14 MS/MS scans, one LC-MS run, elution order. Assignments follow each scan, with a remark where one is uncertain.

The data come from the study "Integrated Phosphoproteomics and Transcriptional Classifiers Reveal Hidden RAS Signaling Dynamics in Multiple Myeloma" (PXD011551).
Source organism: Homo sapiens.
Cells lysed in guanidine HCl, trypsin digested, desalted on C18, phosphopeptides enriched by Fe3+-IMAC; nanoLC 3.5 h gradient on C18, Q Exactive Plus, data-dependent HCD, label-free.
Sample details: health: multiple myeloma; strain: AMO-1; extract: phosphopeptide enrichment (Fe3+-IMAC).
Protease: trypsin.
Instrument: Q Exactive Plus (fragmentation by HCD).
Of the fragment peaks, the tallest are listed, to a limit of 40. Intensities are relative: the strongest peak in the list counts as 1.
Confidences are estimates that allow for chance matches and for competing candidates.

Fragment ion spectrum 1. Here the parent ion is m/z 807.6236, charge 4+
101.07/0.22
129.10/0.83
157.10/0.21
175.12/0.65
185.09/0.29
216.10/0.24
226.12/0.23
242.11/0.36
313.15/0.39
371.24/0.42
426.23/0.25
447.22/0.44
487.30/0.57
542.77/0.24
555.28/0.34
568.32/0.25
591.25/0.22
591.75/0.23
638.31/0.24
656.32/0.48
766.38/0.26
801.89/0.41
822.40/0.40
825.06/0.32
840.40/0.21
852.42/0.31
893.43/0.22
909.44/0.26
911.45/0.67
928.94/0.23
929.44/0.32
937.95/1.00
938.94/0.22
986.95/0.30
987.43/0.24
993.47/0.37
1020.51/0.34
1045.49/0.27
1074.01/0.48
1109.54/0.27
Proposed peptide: SPGALETPSAAGSQGNTAS(+79.97)QGKEGPYSEPSKR at M+1
Reliability: high, 95%
Not ruled out: n/a
Assignments: imm(Q) (101.07), a2 (157.10), y1 (175.12), b2 (185.09), int SQ (216.10), int PGA (226.12), b3 (242.11), b4 (313.15), b5 (426.23), y4 (487.30), b6 (555.28), b7-H2O (638.31), b7 (656.32), y14-H3PO4++ (766.38), y15-H3PO4++ (801.89), b9-H2O (822.40), b9 (840.40), y16-H3PO4++ (852.42), b10-H2O (893.43), y17-H3PO4++ (909.44), b10 (911.45), y18-H3PO4++ (937.95), y18++ (986.95), y9 (1020.51), y20-H3PO4++ (1045.49), y21-H3PO4++ (1074.01), y22-H3PO4++ (1109.54)

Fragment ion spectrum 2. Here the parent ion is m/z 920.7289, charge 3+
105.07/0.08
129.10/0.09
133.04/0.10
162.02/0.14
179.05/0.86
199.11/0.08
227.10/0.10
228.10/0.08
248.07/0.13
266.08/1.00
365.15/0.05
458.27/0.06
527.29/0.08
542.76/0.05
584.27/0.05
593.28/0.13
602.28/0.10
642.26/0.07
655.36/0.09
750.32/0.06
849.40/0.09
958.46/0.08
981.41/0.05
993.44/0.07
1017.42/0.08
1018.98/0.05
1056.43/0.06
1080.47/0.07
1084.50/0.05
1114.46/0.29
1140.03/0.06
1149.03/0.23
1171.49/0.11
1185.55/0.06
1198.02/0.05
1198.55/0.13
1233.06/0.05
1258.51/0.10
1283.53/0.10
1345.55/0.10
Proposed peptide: SRTLS(+79.97)QSSESGTLSSGPPGHTMEVSC(+57.02) at M+1
Reliability: moderate, 75%
Not ruled out: SRTLSQS(+79.97)SESGTLSSGPPGHTMEVSC(+57.02) at M+1, very low, 10%; SRTLSQSS(+79.97)ESGTLSSGPPGHTMEVSC(+57.02) at M+1, very low, 5%
Assignments for the leading candidate: imm(C(cam)) (133.04), y1 (179.05), y2-H2O (248.07), y2 (266.08), y3 (365.15), b4 (458.27), b5-H3PO4 (527.29), b12-H3PO4++ (602.28), b12-H2O++ (642.26), b6-H3PO4 (655.36), b9-H3PO4 (958.46), y9 (1017.42), b21-H3PO4++ (1018.98), b9 (1056.43), b22-H3PO4++ (1084.50), y10 (1114.46), b23-H3PO4++ (1149.03), y11 (1171.49), b23++ (1198.02), y12 (1258.51), b12-H2O (1283.53), y13 (1345.55)

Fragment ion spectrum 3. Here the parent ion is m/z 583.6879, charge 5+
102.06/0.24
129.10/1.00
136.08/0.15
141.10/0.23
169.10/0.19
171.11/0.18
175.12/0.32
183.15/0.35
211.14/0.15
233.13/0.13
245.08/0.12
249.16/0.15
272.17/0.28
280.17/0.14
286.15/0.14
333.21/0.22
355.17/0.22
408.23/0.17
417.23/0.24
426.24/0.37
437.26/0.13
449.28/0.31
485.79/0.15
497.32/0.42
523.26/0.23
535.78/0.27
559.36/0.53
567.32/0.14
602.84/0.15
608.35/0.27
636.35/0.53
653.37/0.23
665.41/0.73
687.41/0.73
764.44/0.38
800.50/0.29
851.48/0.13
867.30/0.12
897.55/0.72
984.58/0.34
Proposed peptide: KKKPDYLPYAEDES(+79.97)VDDLAQQKPR at M+1
Reliability: high, 85%
Not ruled out: another sequence or form, very low, 15%
Assignments: imm(E) (102.06), b2++ (129.10), imm(Y) (136.08), y1 (175.12), y2 (272.17), b7++ (437.26), b8++ (485.79), y9++ (535.78), b9++ (567.32), b10++ (602.84)

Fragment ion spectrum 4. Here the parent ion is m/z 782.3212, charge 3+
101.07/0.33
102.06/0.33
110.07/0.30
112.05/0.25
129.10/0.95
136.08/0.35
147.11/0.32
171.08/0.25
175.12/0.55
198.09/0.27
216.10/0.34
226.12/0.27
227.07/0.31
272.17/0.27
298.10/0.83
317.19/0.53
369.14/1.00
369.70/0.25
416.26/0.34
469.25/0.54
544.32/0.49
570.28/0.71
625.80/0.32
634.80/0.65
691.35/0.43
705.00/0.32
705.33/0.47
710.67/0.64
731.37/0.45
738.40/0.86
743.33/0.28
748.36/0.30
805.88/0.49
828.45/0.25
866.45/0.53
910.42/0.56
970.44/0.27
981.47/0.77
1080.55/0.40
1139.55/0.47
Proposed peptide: QSLS(+79.97)S(+79.97)ADNLESDAQGHQVAAR at M+1
Reliability: moderate, 65%
Not ruled out: QS(+79.97)LS(+79.97)SADNLESDAQGHQVAAR at M+1, very low, 10%; QS(+79.97)LSS(+79.97)ADNLESDAQGHQVAAR at M+1, very low, 5%; QSLS(+79.97)S(+79.97)ADN(+0.98)LESDAQGHQVAAR, very low, 5%; another sequence or form, very low, 15%
Assignments for the leading candidate: a1 (101.07), imm(E) (102.06), imm(H) (110.07), y1 (175.12), b2-H2O (198.09), b2 (216.10), y3 (317.19), y7++ (369.70), y4 (416.26), y9++ (469.25), y5 (544.32), y11++ (570.28), y12-H2O++ (625.80), y12++ (634.80), y13++ (691.35), y7 (738.40), y14++ (748.36), y15++ (805.88), y8 (866.45), y11 (1139.55)

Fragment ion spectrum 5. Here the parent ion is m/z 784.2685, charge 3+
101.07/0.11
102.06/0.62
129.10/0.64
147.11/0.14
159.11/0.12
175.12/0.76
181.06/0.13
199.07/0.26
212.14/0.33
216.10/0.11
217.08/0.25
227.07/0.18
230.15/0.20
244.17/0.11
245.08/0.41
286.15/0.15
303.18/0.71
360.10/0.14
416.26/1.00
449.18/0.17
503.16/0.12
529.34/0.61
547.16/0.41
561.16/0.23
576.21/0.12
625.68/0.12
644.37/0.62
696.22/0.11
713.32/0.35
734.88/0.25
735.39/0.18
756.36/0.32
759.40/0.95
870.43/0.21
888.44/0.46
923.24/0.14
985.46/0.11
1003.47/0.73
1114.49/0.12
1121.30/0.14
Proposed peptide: KTS(+79.97)S(+79.97)DDES(+79.97)EEDEDDLLQR
Reliability: moderate, 80%
Not ruled out: KT(+79.97)S(+79.97)SDDES(+79.97)EEDEDDLLQR, very low, 10%; KT(+79.97)SS(+79.97)DDES(+79.97)EEDEDDLLQR, very low, 10%
Assignments for the leading candidate: imm(Q) (101.07), imm(E) (102.06), y1 (175.12), b2-H2O (212.14), int DE-CO (217.08), int DE-H2O (227.07), b2 (230.15), int DE (245.08), y2-NH3 (286.15), y2 (303.18), int DDE (360.10), y3 (416.26), int EEDE (503.16), y4 (529.34), b9-H3PO4++ (561.16), b10-H3PO4++ (625.68), y5 (644.37), y6 (759.40), y7-H2O (870.43), y7 (888.44), b7 (923.24), y8-H2O (985.46), y8 (1003.47), y9-H2O (1114.49), b9-H3PO4 (1121.30)

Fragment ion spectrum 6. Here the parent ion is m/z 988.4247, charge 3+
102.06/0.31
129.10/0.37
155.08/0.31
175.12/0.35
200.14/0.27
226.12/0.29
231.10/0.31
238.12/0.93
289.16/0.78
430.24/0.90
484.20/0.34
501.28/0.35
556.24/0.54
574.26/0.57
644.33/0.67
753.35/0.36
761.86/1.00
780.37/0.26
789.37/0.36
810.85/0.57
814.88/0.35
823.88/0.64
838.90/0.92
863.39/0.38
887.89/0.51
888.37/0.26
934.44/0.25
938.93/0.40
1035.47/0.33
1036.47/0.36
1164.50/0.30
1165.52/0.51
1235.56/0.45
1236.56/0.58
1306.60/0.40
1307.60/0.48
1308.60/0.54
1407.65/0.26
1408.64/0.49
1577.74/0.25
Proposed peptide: M(+15.99)PETVPQEEMPGPPLNSES(+79.97)GEEAPTGR at M+1
Reliability: low, 45%
Not ruled out: M(+15.99)PETVPQEEMPGPPLNS(+79.97)ESGEEAPTGR at M+1, very low, 15%; another sequence or form, low, 40%
Assignments for the leading candidate: imm(E) (102.06), y1 (175.12), y4 (430.24), int PQEE (484.20), y5 (501.28), b5-H2O (556.24), b5 (574.26), y15-H3PO4++ (761.86), y15++ (810.85), y17-H3PO4++ (838.90), y17++ (887.89)

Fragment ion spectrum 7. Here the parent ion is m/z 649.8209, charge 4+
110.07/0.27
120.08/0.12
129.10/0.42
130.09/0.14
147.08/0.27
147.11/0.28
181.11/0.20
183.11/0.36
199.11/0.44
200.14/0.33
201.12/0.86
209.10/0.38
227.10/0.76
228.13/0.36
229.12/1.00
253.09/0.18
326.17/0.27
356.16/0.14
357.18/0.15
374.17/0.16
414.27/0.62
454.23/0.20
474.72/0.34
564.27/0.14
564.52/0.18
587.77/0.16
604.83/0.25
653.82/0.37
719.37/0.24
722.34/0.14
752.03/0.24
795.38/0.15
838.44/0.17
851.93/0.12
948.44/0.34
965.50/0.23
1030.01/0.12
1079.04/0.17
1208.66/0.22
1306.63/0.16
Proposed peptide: IDLPEVQIEHDPELEKES(+79.97)PGLK at M+1
Reliability: high, 90%
Not ruled out: n/a
Assignments: imm(H) (110.07), y1-H2O (129.10), y1-NH3 (130.09), y1 (147.11), int PE-CO (199.11), int VQ-CO (200.14), a2 (201.12), int PE (227.10), int VQ (228.13), b2 (229.12), int HD (253.09), int DLP (326.17), int EVQ (357.18), y4 (414.27), int PEVQ (454.23), y19++++ (564.27), y19++++ M+1 (564.52), y11-H3PO4++ (604.83), y11++ (653.82), y19+++ (752.03), y15-H3PO4++ (851.93), y17-H3PO4++ (965.50), y18-H3PO4++ (1030.01), y11-H3PO4 (1208.66), y11 (1306.63)

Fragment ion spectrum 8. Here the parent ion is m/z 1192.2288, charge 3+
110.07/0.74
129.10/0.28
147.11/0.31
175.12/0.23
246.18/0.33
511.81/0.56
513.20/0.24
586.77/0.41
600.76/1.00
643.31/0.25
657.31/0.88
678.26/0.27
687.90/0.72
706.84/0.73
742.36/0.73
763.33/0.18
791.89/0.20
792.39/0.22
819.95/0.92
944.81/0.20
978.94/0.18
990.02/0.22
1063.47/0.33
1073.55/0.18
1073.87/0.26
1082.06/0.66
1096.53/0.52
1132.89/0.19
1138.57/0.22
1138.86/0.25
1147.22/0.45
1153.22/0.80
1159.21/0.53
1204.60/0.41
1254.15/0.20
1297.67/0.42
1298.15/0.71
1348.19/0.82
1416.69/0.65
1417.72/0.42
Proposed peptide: TSSDS(+79.97)ALHTSVMNPSPQDTYPGPTPPSILPSRR at M+1
Reliability: very low, 25%
Not ruled out: TSS(+79.97)DSALHTSVMNPSPQDTYPGPTPPSILPSRR at M+1, very low, 25%; TS(+79.97)SDSALHTSVMNPSPQDTYPGPTPPSILPSRR at M+1, very low, 25%; T(+79.97)SSDSALHTSVMNPSPQDTYPGPTPPSILPSRR at M+1, very low, 15%
Assignments for the leading candidate: imm(H) (110.07), y1 (175.12), y9++ (511.81), y13++ (687.90), y15++ (819.95), y18++ (990.02), y20-NH3++ (1073.55), y20++ (1082.06), y22++ (1204.60), y23++ (1254.15), y24++ (1297.67), y25++ (1348.19)

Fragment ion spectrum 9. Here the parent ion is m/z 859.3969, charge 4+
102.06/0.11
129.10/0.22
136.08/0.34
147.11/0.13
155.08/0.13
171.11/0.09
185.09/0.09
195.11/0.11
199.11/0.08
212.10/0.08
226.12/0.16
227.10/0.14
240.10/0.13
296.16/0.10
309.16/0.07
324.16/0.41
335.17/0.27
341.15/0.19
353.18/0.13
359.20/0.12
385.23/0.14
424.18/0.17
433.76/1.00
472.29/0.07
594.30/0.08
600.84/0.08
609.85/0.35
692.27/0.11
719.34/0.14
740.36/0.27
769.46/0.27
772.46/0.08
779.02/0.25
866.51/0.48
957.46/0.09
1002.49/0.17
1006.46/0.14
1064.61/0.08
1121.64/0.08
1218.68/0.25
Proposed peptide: TSSDSALHTSVM(+15.99)NPS(+79.97)PQDTYPGPTPPSILPSR at M+1
Reliability: very low, 15%
Not ruled out: TS(+79.97)SDSALHTSVM(+15.99)NPSPQDTYPGPTPPSILPSR at M+1, very low, 10%; TSS(+79.97)DSALHTSVM(+15.99)NPSPQDTYPGPTPPSILPSR at M+1, very low, 10%; TSSDS(+79.97)ALHTSVM(+15.99)NPSPQDTYPGPTPPSILPSR at M+1, very low, 5%; another sequence or form, low, 60%
Assignments for the leading candidate: imm(Y) (136.08), int PG (155.08), int PT-CO (171.11), int PS (185.09), int PP (195.11), int PT (199.11), int NP (212.10), int PQ (226.12), int PTP (296.16), int PQD (341.15), int PGPT (353.18), y3 (359.20), y7++ (385.23), y8++ (433.76), y4 (472.29), y12-H2O++ (600.84), y12++ (609.85), y7 (769.46), y8 (866.51), y10 (1064.61), y11 (1121.64), y12 (1218.68)

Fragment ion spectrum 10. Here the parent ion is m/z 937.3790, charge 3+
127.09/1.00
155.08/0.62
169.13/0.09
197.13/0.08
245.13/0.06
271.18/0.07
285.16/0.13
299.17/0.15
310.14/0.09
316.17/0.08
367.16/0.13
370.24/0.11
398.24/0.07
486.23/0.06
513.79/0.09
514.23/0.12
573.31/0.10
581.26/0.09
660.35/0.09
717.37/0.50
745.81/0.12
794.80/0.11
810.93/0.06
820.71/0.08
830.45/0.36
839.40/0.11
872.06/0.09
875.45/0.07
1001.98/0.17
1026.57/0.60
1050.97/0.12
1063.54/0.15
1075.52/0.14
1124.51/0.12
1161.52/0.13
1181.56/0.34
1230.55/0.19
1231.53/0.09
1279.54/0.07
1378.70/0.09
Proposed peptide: GPPDFS(+79.97)S(+79.97)DEEREPT(+79.97)PVLGSGAAAAGR
Reliability: high, 85%
Not ruled out: another sequence or form, very low, 15%
Assignments: a2 (127.09), b2 (155.08), int PV-CO (169.13), int PV (197.13), int AAAA (285.16), int PPD (310.14), b4 (367.16), a5 (486.23), y12++ (513.79), b5 (514.23), y7 (573.31), y8 (660.35), y9 (717.37), y17-H3PO4++ (810.93), y10 (830.45), y18-H3PO4++ (875.45), y12 (1026.57), y24-H3PO4++ (1279.54)

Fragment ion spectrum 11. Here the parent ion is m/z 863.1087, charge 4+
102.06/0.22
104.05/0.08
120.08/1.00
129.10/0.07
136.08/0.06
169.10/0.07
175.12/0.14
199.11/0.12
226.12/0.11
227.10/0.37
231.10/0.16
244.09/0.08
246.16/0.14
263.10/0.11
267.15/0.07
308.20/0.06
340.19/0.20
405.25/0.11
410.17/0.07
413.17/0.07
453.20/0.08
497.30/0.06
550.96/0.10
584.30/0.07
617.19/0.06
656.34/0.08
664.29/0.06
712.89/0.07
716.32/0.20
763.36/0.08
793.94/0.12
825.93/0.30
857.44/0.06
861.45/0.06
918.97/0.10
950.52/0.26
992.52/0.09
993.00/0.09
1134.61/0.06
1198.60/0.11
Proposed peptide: GDMS(+79.97)DEDDENEFFDAPEIITM(+15.99)PENLGHKR at M+2
Reliability: high, 85%
Not ruled out: another sequence or form, very low, 15%
Assignments: imm(E) (102.06), imm(M) (104.05), imm(F) (120.08), int AP (169.10), y1 (175.12), int PE-CO (199.11), int PE (227.10), int EN (244.09), int FD (263.10), int PEI (340.19), int FFD (410.17), int DAPE (413.17), y4 (497.30), y14+++ (550.96), b6-H3PO4 (617.19), y11++ (656.34), y12++ (712.89), y14-CH4SO++ (793.94), y14++ (825.93), y15++ (861.45), y16++ (918.97), y8 (950.52), y10-CH4SO (1134.61), y10 (1198.60)

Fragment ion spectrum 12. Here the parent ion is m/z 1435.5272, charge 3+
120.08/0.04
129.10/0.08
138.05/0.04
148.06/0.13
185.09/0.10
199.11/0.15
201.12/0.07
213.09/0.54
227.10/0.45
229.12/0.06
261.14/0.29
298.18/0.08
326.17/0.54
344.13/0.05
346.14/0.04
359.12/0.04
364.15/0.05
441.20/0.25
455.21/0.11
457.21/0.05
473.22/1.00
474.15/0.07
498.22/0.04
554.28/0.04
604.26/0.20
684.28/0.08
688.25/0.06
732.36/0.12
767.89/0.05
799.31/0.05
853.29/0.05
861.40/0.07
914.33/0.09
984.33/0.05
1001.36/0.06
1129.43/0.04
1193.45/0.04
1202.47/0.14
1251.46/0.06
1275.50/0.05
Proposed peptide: FSEMM(+15.99)NNMGGDEDVDLPEVDGADDDSQDS(+79.97)DDEKMPDLE at M+2
Reliability: low, 45%
Not ruled out: FSEM(+15.99)MNNMGGDEDVDLPEVDGADDDSQDS(+79.97)DDEKMPDLE at M+2, very low, 30%; FSEMMNNM(+15.99)GGDEDVDLPEVDGADDDSQDS(+79.97)DDEKMPDLE at M+2, very low, 5%; another sequence or form, very low, 20%
Assignments for the leading candidate: imm(F) (120.08), y1 (148.06), int PD-CO (185.09), int PE-CO (199.11), int DL-CO (201.12), int PD (213.09), int PE (227.10), int DL (229.12), y2 (261.14), int DLP (326.17), int MPD (344.13), b3-H2O (346.14), int GGDE (359.12), b3 (364.15), int PEVD (441.20), y4-H2O (455.21), int MPDL (457.21), y4 (473.22), int PEVDG (498.22), y5 (604.26), y6 (732.36), b7-NH3 (853.29), y7 (861.40), b8-NH3 (984.33), b8 (1001.36), y22-H3PO4++ (1202.47), y22++ (1251.46), y11-H3PO4 (1275.50)

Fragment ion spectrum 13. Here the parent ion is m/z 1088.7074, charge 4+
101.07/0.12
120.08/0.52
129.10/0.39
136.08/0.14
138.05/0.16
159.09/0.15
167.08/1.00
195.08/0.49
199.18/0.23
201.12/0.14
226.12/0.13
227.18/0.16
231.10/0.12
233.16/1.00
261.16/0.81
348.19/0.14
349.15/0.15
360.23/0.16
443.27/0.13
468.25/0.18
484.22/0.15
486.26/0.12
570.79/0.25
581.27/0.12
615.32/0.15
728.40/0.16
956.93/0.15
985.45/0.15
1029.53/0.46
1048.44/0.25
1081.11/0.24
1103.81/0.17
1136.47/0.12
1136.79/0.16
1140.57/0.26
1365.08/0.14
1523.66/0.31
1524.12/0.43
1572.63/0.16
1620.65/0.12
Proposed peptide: FIVTLDGVPS(+79.97)PPGYMS(+79.97)DQEEDMC(+57.02)FEGMKPVNQTAASNK at M+2
Reliability: low, 50%
Not ruled out: FIVTLDGVPS(+79.97)PPGY(+79.97)MSDQEEDMC(+57.02)FEGMKPVNQTAASNK at M+2, very low, 15%; FIVTLDGVPS(+79.97)PPGYMS(+79.97)DQ(+0.98)EEDMC(+57.02)FEGMKPVNQTAASNK at M+1, very low, 10%; FIVT(+79.97)LDGVPSPPGYMS(+79.97)DQEEDMC(+57.02)FEGMKPVNQTAASNK at M+2, very low, 5%; another sequence or form, very low, 20%
Assignments for the leading candidate: imm(Q) (101.07), imm(F) (120.08), y1-H2O (129.10), imm(Y) (136.08), int VT (201.12), a2 (233.16), b2 (261.16), y3 (348.19), b3 (360.23), b4-H2O (443.27), b7-H2O (728.40), y17++ (956.93), y10 (1029.53), y28+++ (1081.11), y24-H3PO4++ (1365.08), y27-H3PO4++ (1523.66), y26++ (1524.12), y27++ (1572.63)

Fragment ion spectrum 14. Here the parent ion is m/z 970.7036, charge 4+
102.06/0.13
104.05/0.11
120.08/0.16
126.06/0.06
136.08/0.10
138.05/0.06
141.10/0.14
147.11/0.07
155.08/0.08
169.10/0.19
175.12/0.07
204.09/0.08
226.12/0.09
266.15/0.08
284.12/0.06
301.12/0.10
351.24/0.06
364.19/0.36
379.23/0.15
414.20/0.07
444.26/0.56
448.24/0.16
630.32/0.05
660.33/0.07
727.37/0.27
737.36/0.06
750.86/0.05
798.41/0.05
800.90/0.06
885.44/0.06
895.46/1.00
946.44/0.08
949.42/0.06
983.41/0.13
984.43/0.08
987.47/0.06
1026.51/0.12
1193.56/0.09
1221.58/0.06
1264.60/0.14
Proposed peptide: APPLPDS(+79.97)PQPLASS(+79.97)PGPWGLEALAGGDLMPAPADPTAR at M+2
Reliability: moderate, 80%
Not ruled out: APPLPDS(+79.97)PQPLAS(+79.97)SPGPWGLEALAGGDLMPAPADPTAR at M+2, very low, 10%
Assignments for the leading candidate: imm(E) (102.06), imm(M) (104.05), a2 (141.10), int PG (155.08), b2 (169.10), y1 (175.12), int PQ (226.12), b3 (266.15), int PAD (284.12), int AGGD (301.12), a4 (351.24), y7++ (364.19), b4 (379.23), y4 (444.26), y9++ (448.24), y6 (630.32), b7-H3PO4 (660.33), y7 (727.37), y8 (798.41), b9-H3PO4 (885.44), y9 (895.46), y10 (1026.51), b11 (1193.56), b12 (1264.60)